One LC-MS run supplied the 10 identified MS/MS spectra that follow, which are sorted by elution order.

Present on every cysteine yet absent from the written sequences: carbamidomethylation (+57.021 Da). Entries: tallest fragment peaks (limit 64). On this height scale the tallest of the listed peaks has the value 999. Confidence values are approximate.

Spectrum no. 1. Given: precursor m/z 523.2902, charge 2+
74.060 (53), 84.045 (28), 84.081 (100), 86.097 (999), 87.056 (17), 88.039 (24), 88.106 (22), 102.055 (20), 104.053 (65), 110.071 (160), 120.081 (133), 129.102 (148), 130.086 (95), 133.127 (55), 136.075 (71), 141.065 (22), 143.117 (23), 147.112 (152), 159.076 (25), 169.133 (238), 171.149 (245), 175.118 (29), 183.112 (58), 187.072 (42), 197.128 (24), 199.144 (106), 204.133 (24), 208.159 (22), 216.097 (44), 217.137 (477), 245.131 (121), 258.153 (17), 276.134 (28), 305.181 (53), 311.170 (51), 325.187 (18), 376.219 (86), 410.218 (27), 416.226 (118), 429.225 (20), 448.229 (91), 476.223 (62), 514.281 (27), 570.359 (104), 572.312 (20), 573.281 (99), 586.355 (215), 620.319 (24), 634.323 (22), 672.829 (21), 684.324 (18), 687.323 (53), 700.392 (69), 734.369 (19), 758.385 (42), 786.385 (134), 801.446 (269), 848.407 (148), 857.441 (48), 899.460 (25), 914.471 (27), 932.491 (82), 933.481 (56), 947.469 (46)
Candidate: IMTNPIATGK
Probability: 0.99
Other candidates: none
Annotated peaks: 147.112: y1, 204.133: y2, 305.181: y3, 376.219: y4, 586.355: y6, 700.392: y7, 801.446: y8, 932.491: y9, 245.131: b2, 899.460: b9, 129.102: y1-H2O, 130.086: y1-NH3, 914.471: y9-H2O, 217.137: a2, 514.281: parent-H2O 2+, 141.065: internal-TG-H2O, 159.076: internal-TG, 216.097: internal-TN, 325.187: internal-NPI, 74.060: T immonium, 84.081: K-NH3 immonium, 86.097: L/I immonium, 87.056: N immonium, 104.053: M immonium

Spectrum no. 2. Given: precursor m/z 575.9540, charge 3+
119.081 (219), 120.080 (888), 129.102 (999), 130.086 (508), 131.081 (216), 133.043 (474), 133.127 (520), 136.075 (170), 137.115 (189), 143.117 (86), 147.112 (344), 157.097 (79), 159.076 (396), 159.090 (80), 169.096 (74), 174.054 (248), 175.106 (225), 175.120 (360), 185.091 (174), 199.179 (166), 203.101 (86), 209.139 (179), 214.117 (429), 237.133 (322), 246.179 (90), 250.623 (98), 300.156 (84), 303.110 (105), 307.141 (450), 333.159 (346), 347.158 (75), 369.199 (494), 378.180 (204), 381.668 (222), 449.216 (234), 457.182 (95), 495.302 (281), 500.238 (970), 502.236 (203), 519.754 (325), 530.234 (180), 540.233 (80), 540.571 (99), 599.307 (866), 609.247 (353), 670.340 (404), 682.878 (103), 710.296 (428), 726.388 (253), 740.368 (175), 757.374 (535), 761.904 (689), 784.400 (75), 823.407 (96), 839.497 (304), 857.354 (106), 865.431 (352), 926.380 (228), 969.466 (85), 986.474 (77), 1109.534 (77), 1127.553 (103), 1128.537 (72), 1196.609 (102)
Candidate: TGFSHPLTQSAVMGHR
Probability: 0.99
Other candidates: none
Annotated peaks: 175.120: y1, 369.199: y3, 500.238: y4, 250.623: y4 2+, 599.307: y5, 300.156: y5 2+, 670.340: y6, 757.374: y7, 986.474: y9, 1196.609: y11, 784.400: y14 2+, 159.076: b2, 530.234: b5, 740.368: b7, 969.466: b9, 1127.553: b11, 823.407: b8-H2O, 519.754: b10-H2O 2+, 1109.534: b11-H2O, 131.081: a2, 502.236: a5, 120.080: F immonium

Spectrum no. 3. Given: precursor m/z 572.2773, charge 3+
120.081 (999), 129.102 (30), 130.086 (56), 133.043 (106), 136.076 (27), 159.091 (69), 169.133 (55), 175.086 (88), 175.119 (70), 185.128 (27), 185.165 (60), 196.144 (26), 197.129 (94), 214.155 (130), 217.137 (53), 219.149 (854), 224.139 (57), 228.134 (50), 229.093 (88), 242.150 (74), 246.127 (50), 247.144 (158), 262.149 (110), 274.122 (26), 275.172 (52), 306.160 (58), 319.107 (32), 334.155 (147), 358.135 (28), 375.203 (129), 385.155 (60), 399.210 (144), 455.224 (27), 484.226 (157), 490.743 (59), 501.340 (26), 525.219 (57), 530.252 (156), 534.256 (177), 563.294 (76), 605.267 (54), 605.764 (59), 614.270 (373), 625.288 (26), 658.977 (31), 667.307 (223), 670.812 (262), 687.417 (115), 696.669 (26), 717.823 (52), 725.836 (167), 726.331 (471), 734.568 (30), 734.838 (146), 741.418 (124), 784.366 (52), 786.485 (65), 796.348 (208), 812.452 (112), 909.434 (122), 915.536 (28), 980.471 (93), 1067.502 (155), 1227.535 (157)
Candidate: FVQLCSALEHMHSR
Probability: 0.99
Other candidates: none
Annotated peaks: 175.119: y1, 262.149: y2, 399.210: y3, 530.252: y4, 667.307: y5, 334.155: y5 2+, 796.348: y6, 909.434: y7, 455.224: y7 2+, 980.471: y8, 490.743: y8 2+, 1067.502: y9, 534.256: y9 2+, 1227.535: y10, 614.270: y10 2+, 670.812: y11 2+, 734.838: y12 2+, 784.366: y13 2+, 247.144: b2, 375.203: b3, 605.267: y10-H2O 2+, 605.764: y10-NH3 2+, 725.836: y12-H2O 2+, 726.331: y12-NH3 2+, 219.149: a2, 185.128: internal-AL, 214.155: internal-QL-CO, 228.134: internal-VQ, 242.150: internal-QL, 246.127: internal-LC-CO, 274.122: internal-LC, 319.107: internal-CSA, 120.081: F immonium, 133.043: C(cam) immonium

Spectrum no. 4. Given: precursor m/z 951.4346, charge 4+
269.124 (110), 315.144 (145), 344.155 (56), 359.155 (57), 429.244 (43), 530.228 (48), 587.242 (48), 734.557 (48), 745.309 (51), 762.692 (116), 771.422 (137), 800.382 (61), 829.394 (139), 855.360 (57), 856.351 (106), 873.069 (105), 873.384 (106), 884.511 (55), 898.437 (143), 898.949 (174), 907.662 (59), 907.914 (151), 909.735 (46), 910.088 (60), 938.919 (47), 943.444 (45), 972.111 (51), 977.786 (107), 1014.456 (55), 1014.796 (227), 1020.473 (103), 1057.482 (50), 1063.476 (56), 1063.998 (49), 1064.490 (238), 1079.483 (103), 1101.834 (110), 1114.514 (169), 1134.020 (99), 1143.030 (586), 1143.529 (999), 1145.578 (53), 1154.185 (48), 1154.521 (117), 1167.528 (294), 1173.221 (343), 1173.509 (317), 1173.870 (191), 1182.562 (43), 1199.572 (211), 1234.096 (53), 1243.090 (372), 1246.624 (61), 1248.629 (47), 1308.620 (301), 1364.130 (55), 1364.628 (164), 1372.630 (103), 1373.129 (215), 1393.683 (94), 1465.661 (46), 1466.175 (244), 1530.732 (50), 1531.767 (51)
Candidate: ASQGGTNEQWQMSLGTSEDHQHFTCTIWRPQGK
Probability: 0.99
Other candidates: none
Annotated peaks: 429.244: y4, 771.422: y6, 884.511: y7, 1145.578: y9, 1246.624: y10, 1393.683: y11, 898.437: y14 2+, 1020.473: y16 2+, 1063.998: y17 2+, 1114.514: y18 2+, 1143.030: y19 2+, 1199.572: y20 2+, 1243.090: y21 2+, 1308.620: y22 2+, 1372.630: y23 2+, 1465.661: y24 2+, 344.155: b4, 745.309: b8, 873.384: b9, 1134.020: y19-H2O 2+, 1234.096: y21-H2O 2+, 1364.130: y23-NH3 2+, 269.124: b3-H2O, 855.360: b9-H2O, 856.351: b9-NH3, 1143.529: y19 2+ M+1, 1364.628: y23-NH3 2+ M+1, 1373.129: y23 2+ M+1

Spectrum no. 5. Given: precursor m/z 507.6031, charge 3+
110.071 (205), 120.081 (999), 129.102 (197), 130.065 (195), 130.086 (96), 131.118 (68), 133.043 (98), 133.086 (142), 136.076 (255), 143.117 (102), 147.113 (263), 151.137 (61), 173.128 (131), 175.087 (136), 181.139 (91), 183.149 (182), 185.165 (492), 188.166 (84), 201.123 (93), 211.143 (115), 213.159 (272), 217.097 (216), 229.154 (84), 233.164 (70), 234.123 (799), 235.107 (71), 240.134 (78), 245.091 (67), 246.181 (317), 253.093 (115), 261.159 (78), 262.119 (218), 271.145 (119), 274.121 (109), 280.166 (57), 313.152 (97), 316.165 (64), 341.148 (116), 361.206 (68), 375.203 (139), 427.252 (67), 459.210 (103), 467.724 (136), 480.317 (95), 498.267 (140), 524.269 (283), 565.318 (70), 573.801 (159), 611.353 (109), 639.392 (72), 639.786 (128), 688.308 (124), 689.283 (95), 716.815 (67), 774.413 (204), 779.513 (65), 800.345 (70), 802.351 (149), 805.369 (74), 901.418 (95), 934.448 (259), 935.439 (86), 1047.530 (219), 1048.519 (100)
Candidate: NFLVLCYLHDVK
Probability: 0.99
Other candidates: none
Annotated peaks: 147.113: y1, 246.181: y2, 361.206: y3, 498.267: y4, 611.353: y5, 774.413: y6, 934.448: y7, 467.724: y7 2+, 1047.530: y8, 524.269: y8 2+, 573.801: y9 2+, 262.119: b2, 375.203: b3, 129.102: y1-H2O, 130.086: y1-NH3, 229.154: y2-NH3, 459.210: y7-NH3 2+, 245.091: b2-NH3, 234.123: a2, 185.165: internal-LV-CO, 213.159: internal-LV, 233.164: internal-FL-CO, 253.093: internal-HD, 261.159: internal-FL, 274.121: internal-LC, 110.071: H immonium, 120.081: F immonium, 133.043: C(cam) immonium, 136.076: Y immonium

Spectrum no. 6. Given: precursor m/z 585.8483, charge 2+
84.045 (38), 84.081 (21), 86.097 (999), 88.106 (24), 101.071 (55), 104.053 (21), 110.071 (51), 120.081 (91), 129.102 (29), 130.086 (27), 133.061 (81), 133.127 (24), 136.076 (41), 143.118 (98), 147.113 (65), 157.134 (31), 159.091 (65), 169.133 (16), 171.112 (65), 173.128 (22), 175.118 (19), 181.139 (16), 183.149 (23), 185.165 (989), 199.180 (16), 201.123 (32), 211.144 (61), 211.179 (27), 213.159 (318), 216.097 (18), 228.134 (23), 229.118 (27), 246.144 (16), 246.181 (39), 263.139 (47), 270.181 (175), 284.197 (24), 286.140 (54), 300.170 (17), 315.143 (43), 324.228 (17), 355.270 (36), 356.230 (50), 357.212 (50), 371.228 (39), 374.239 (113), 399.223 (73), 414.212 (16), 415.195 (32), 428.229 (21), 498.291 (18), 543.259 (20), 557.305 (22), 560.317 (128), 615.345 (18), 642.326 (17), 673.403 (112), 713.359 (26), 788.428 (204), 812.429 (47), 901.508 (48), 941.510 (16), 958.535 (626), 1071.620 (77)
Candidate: VLGLDLWQVK
Probability: 0.99
Other candidates: none
Annotated peaks: 147.113: y1, 246.181: y2, 374.239: y3, 560.317: y4, 673.403: y5, 788.428: y6, 901.508: y7, 958.535: y8, 1071.620: y9, 213.159: b2, 270.181: b3, 498.291: b5, 129.102: y1-H2O, 130.086: y1-NH3, 356.230: y3-H2O, 357.212: y3-NH3, 941.510: y8-NH3, 185.165: a2, 143.118: internal-LG-CO, 171.112: internal-LG, 201.123: internal-LD-CO, 228.134: internal-QV, 229.118: internal-LD, 284.197: internal-LGL, 286.140: internal-GLD, 300.170: internal-LW, 315.143: internal-WQ, 399.223: internal-LGLD, 414.212: internal-WQV, 415.195: internal-DLW, 428.229: internal-LWQ, 543.259: internal-DLWQ, 84.045: Q-NH3 immonium, 84.081: K-NH3 immonium, 86.097: L/I immonium, 101.071: Q immonium, 159.091: W immonium

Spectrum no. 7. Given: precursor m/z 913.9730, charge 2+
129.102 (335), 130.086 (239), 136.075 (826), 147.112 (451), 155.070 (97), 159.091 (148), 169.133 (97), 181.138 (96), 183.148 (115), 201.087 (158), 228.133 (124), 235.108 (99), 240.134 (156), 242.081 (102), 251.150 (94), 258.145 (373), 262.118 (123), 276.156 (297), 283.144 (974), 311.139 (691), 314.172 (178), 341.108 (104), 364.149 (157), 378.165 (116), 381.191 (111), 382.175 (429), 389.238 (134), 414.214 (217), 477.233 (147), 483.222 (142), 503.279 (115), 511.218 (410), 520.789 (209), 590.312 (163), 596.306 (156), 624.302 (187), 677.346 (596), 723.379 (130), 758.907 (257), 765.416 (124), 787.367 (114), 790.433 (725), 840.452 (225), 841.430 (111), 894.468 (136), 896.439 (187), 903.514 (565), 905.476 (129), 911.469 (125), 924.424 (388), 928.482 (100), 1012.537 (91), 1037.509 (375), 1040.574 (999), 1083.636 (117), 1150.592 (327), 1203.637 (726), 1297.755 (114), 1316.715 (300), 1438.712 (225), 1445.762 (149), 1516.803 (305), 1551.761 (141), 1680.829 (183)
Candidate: FYAELYHIISSNLEK
Probability: 0.99
Other candidates: none
Annotated peaks: 147.112: y1, 276.156: y2, 389.238: y3, 503.279: y4, 590.312: y5, 677.346: y6, 790.433: y7, 903.514: y8, 1040.574: y9, 520.789: y9 2+, 1203.637: y10, 1316.715: y11, 1445.762: y12, 723.379: y12 2+, 1516.803: y13, 758.907: y13 2+, 311.139: b2, 382.175: b3, 511.218: b4, 624.302: b5, 787.367: b6, 924.424: b7, 1037.509: b8, 1150.592: b9, 1438.712: b12, 1551.761: b13, 1680.829: b14, 129.102: y1-H2O, 130.086: y1-NH3, 258.145: y2-H2O, 283.144: a2, 483.222: a4, 596.306: a5, 201.087: internal-AE, 228.133: internal-NL, 235.108: internal-YA, 251.150: internal-HI, 314.172: internal-AEL, 364.149: internal-YAE, 414.214: internal-LYH, 477.233: internal-YAEL, 136.075: Y immonium

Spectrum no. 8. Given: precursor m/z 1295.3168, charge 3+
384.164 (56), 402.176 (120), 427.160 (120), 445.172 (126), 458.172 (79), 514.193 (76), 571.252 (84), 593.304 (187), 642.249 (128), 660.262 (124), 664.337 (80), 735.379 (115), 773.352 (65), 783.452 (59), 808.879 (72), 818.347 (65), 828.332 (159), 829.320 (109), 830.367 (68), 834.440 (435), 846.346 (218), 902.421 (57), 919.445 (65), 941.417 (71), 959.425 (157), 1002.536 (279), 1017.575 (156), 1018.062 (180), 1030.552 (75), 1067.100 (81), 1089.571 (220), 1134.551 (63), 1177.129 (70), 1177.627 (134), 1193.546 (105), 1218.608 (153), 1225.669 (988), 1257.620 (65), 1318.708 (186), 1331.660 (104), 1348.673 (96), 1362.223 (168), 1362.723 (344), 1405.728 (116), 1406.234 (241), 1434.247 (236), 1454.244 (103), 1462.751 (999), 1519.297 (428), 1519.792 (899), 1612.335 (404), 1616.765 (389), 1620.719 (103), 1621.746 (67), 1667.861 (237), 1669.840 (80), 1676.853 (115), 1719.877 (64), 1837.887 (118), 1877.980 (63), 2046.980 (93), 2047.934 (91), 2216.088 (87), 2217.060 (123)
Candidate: EEWSQWLGGSSWPGYVRPLPPAAIESPAVAAPAYSR selected as M+1
Probability: 0.90
Other candidates: none
Annotated peaks: 593.304: y5, 664.337: y6, 735.379: y7, 834.440: y8, 1002.536: y10, 1089.571: y11, 1218.608: y12, 1667.861: y17, 1877.980: y19, 1017.575: y20 2+, 1067.100: y21 2+, 1177.129: y23 2+, 1225.669: y24 2+, 1318.708: y25 2+, 1362.223: y26 2+, 1405.728: y27 2+, 1434.247: y28 2+, 1462.751: y29 2+, 1519.297: y30 2+, 1612.335: y31 2+, 1719.877: y33 2+, 445.172: b3, 660.262: b5, 846.346: b6, 959.425: b7, 2216.088: b19, 1454.244: y29-NH3 2+, 427.160: b3-H2O, 514.193: b4-H2O, 642.249: b5-H2O, 828.332: b6-H2O, 829.320: b6-NH3, 941.417: b7-H2O, 818.347: a6, 384.164: internal-WSQ-H2O, 402.176: internal-WSQ, 1177.627: y23 2+ M+1, 1362.723: y26 2+ M+1, 1406.234: y27 2+ M+1, 1519.792: y30 2+ M+1

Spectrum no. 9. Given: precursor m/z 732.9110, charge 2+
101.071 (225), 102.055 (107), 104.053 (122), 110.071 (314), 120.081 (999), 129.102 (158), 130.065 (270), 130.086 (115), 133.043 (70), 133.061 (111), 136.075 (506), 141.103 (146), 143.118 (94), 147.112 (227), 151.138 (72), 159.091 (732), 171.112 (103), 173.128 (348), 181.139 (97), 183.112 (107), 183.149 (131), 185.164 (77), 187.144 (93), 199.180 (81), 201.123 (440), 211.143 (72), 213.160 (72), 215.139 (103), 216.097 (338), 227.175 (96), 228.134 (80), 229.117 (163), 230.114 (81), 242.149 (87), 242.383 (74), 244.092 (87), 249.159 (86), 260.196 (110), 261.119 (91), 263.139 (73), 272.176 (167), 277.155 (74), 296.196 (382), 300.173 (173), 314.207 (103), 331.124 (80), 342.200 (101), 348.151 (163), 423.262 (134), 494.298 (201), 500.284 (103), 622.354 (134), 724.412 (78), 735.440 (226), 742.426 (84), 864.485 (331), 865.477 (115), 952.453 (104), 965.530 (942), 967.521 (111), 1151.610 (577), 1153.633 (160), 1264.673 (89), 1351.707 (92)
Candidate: LSIWTELQAYIK
Probability: 0.99
Other candidates: none
Annotated peaks: 147.112: y1, 260.196: y2, 423.262: y3, 494.298: y4, 622.354: y5, 735.440: y6, 864.485: y7, 965.530: y8, 1151.610: y9, 1264.673: y10, 1351.707: y11, 201.123: b2, 314.207: b3, 500.284: b4, 129.102: y1-H2O, 130.086: y1-NH3, 183.112: b2-H2O, 296.196: b3-H2O, 173.128: a2, 242.149: internal-LQ, 249.159: internal-YI-CO, 277.155: internal-YI, 101.071: Q immonium, 102.055: E immonium, 136.075: Y immonium, 159.091: W immonium

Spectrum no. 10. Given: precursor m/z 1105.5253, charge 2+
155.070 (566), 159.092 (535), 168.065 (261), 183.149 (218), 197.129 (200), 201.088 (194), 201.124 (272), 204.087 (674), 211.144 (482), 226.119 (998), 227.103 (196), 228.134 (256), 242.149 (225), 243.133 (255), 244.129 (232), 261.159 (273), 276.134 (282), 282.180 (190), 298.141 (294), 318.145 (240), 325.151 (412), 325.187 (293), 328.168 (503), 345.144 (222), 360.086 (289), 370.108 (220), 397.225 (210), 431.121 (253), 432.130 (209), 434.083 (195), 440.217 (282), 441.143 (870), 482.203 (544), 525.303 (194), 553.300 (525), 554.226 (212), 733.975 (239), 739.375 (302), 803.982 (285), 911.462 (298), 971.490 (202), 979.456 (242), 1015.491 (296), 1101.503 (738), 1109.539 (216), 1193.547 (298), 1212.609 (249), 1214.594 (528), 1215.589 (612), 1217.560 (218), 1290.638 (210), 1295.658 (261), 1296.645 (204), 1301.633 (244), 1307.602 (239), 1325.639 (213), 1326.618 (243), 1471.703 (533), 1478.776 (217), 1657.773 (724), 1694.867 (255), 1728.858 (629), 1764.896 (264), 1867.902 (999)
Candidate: [+42.0106]-GDKPIWEQIGSSFIQHYY
Probability: 0.90
Other candidates: none
Annotated peaks: 345.144: y2, 482.203: y3, 1101.503: y9, 1214.594: y10, 1471.703: y12, 1657.773: y13, 1867.902: y15, 440.217: b4, 553.300: b5, 739.375: b6, 1728.858: b15, 1325.639: y11-NH3, 325.151: b3-H2O, 979.456: b8-NH3, 525.303: a5, 397.225: internal-PIW, 159.092: W immonium, 1215.589: y10 M+1

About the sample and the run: Derived from Homo sapiens. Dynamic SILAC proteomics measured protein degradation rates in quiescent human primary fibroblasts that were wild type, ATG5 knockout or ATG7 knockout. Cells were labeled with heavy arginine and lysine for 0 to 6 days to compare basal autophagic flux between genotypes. Sample details: strain: HCA2-hTert; material: primary fibroblasts; genotype: ATG5 knockout; treatment: heavy SILAC labeling (13C6 Arg, 13C6 Lys); time: 4 days of labeling; medium: SILAC MEM with 15% dialyzed FBS; setting: confluent quiescent culture; fraction: 7. Fragmentation: HCD.